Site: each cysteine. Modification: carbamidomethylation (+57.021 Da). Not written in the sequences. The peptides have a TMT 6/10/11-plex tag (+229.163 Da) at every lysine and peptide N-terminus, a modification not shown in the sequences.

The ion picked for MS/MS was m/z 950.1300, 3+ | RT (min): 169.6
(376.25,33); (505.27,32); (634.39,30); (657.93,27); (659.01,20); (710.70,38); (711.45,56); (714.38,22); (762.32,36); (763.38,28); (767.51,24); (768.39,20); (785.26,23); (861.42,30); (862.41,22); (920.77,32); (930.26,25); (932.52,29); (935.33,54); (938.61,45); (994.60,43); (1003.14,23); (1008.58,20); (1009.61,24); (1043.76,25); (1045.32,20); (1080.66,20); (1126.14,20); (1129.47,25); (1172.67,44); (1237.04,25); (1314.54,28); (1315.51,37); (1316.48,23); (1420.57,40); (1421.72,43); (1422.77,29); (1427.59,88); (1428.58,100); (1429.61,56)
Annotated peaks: 376.25 = y1 | 505.27 = y2 | 634.39 = y3 | 762.32 = y4 | 861.42 = y5 | 1008.58 = y6 | 1420.57 = y9 | 710.70 = y9(2+) | 767.51 = y10(2+) | 1129.47 = b7 | 1315.51 = b9 | 1428.58 = b10 | 920.77 = b13(2+) | 994.60 = b14(2+) | 1043.76 = b15(2+) | 1172.67 = b17(2+) | 1237.04 = b18(2+) | 1316.48 = b9+i | 1421.72 = y9+i | 1429.61 = b10+i
Best hit: YTFN[Deamidated]EDEGELPEWFVQEEK
Conf.: moderate
Precursor neutral mass: 2847.368 Da

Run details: Species sampled: Homo sapiens. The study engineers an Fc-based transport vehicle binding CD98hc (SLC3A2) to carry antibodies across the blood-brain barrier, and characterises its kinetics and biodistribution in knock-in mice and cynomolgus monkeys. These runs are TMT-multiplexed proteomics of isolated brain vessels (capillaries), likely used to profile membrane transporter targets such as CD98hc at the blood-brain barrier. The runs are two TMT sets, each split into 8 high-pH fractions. Digestion protease: trypsin. For these measurements the instrument was Orbitrap Fusion and fragmentation was done by CID. Fragment m/z values are accurate only to about 0.5.